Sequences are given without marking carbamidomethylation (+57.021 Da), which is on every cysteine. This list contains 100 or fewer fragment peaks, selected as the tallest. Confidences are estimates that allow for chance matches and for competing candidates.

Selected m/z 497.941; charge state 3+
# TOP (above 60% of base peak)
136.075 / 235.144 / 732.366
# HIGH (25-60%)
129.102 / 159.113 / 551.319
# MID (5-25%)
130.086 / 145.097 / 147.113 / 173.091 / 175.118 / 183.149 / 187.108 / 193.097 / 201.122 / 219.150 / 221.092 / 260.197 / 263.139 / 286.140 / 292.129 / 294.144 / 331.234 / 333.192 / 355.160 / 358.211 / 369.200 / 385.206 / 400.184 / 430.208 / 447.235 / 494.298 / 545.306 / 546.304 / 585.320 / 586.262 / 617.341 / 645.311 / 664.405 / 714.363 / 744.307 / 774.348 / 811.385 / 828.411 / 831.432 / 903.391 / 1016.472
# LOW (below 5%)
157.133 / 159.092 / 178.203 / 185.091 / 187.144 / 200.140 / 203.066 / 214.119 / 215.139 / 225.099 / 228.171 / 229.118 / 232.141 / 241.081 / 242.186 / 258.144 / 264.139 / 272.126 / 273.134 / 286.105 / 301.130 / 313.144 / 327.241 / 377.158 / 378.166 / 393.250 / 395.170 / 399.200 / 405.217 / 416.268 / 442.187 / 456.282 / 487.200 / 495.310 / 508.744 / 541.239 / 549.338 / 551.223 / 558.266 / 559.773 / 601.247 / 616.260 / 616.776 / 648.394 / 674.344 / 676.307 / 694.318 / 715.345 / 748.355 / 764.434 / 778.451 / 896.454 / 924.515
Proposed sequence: VKVEEENIGYALK
Estimated confidence: near certain, 99%
Modified residues: none | Backbone bonds with an ion: 11 of 12 | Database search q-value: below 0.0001
Peak assignments:
147.113 y1
260.197 y2
331.234 y3
494.298 y4
551.319 y5
664.405 y6
778.451 y7
228.171 b2
327.241 b3
456.282 b4
585.320 b5
714.363 b6
828.411 b7
129.102 y1-18
130.086 y1-17
242.186 y2-18
811.385 b7-17
292.129 internal-GYA
487.200 internal-VEEE
136.075 Imm-Y

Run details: The material is from Saccharomyces cerevisiae. The study asks when and how the nonsense-mediated mRNA decay factors Upf1, Upf2 and Upf3 associate with ribosomes in yeast. FLAG-tagged wild-type and mutant Upf proteins were immunopurified with their bound ribosomes, and the input and immunopurified ribosome fractions were analysed by mass spectrometry. Biological triplicates of each strain were measured in technical triplicate. Recorded for this sample: method: Orbitrap Fusion Lumos, C-terminal FLAG tag dataset. The digesting enzyme was trypsin.